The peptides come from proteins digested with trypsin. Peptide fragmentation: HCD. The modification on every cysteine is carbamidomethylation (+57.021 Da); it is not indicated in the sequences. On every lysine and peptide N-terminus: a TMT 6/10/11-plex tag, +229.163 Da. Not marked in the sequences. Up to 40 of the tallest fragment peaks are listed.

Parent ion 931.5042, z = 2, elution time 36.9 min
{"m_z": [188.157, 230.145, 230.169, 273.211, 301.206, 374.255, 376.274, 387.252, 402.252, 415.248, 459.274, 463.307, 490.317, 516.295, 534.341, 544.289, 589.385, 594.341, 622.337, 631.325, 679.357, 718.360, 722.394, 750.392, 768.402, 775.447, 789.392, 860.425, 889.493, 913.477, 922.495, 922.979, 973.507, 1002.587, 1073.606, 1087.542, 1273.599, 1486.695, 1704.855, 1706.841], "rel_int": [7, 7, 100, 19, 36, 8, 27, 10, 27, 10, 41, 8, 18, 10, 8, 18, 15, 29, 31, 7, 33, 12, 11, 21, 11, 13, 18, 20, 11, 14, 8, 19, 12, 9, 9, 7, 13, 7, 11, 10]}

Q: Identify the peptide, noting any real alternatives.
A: GQESSAALNGEVNK
Confidence: confident

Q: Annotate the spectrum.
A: y1 +K = 376.27, y2 +N = 490.32, y3 +V = 589.39, y5 +GE = 775.45, y6 +N = 889.49, y7 +L = 1002.59, y8 +A = 1073.61, b2 +GQ = 415.25, b3 +E = 544.29, b4 +S = 631.33, b5 +S = 718.36, b6 +A = 789.39, b7 +A = 860.43, b8 +L = 973.51, b9 +N = 1087.54, b11 +GE = 1273.60, a2 = 387.25, a3 = 516.30, precursor-18^2 = 922.50, precursor-17^2 = 922.98, intact tag = 230.17

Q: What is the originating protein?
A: RIKEN cDNA D430041D05 gene (D430041D05Rik, A0A2R8VKG2, Mus musculus), residues 1631 to 1644 (other genes whose proteins hold it: 1).

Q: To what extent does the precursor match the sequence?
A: The expected m/z is 931.5046, making the error -0.5 ppm.